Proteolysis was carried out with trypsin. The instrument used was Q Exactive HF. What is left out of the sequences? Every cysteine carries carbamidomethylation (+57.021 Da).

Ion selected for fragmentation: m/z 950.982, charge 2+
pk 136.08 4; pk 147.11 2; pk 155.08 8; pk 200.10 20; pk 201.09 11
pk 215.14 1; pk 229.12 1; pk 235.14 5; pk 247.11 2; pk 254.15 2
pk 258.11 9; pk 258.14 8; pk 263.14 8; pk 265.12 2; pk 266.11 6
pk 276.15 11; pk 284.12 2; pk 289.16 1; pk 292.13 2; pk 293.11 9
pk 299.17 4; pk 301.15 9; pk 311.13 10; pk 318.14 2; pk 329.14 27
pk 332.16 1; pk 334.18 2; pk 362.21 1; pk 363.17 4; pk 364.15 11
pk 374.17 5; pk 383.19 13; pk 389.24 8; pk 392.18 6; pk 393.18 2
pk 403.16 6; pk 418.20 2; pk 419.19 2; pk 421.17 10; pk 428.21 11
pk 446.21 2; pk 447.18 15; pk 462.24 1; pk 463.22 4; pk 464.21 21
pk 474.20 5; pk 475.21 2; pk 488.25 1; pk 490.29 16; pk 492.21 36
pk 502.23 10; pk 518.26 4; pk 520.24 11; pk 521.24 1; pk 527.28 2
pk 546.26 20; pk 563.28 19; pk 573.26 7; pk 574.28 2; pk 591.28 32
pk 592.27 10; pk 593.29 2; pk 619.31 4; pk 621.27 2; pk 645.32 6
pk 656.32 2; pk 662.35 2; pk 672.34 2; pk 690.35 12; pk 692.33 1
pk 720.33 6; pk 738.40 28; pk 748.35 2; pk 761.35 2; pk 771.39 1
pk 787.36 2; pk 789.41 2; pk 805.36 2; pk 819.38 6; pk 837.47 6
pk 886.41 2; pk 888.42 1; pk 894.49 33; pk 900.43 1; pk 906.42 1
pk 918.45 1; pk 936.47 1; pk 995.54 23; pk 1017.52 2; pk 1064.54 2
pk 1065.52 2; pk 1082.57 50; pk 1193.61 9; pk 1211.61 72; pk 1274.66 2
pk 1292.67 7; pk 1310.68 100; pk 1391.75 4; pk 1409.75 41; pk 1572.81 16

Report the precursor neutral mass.
1899.949 Da. Working: subtract the proton mass 1.00728 from the m/z, then multiply by 2.

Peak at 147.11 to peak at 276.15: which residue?
The peaks are 129.04 apart, matching glutamate (E) with residue mass 129.04.

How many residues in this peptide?
Number of residues: 18.

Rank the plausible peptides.
AGAEYVVESTGVFTTIEK, probability 99%

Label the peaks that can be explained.
136.08 (immonium Y); 147.11 (y1); 200.10 (b3); 201.09 (internal-AE); 215.14 (internal-TI); 229.12 (internal-VE); 235.14 (internal-YV-CO); 258.11 (internal-GAE); 258.14 (y2-H2O); 263.14 (internal-YV); 265.12 (internal-EY-CO); 276.15 (y2); 293.11 (internal-EY); 301.15 (a4); 311.13 (b4-H2O); 329.14 (b4); 362.21 (internal-YVV); 364.15 (internal-AEY); 374.17 (internal-EYV-H2O); 389.24 (y3); 392.18 (internal-EYV); 421.17 (internal-GAEY); 463.22 (internal-AEYV); 464.21 (a5); 474.20 (b5-H2O); 490.29 (y4); 492.21 (b5); 563.28 (a6); 591.28 (b6); 662.35 (a7); 672.34 (b7-H2O); 690.35 (b7); 738.40 (y6); 819.38 (b8); 837.47 (y7); 894.49 (y8); 906.42 (b9); 995.54 (y9); 1082.57 (y10); 1193.61 (y11-H2O); 1211.61 (y11); 1292.67 (y12-H2O); 1310.68 (y12); 1391.75 (y13-H2O); 1409.75 (y13); 1572.81 (y14)

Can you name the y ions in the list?
y1, y2, y3, y4, y6, y7, y8, y9, y10, y11, y12, y13 and y14.

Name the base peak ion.
m/z 1310.68 is identified as y12, representing the last 12 residues (VESTGVFTTIEK), charge 1+.